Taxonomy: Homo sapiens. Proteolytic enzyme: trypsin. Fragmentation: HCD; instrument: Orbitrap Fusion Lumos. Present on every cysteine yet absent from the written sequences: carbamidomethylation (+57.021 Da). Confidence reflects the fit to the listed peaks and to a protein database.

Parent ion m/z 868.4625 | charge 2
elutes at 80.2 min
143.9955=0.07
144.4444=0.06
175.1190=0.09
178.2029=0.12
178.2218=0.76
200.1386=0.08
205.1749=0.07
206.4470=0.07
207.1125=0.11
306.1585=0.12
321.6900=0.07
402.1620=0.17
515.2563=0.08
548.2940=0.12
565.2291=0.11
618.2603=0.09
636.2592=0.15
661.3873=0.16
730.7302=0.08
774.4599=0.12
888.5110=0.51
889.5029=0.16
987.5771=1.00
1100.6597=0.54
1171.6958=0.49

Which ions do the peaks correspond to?
y1 175.12
a2 207.11
y2 306.16
internal SDQA 402.16
y3 548.29
b5 565.23
b6-H2O 618.26
b6 636.26
y4 661.39
y5 774.46
y6 888.51
y7 987.58
y8 1100.66
y9 1171.70

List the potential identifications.
AYSDQAIVNLLK(gg)MR
P(correct): 99%

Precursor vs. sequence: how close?
We calculate m/z 868.4616, so the error is +1.0 ppm.

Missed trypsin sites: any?
Zero missed sites.

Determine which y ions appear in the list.
y1, y2, y3, y4, y5, y6, y7, y8 and y9.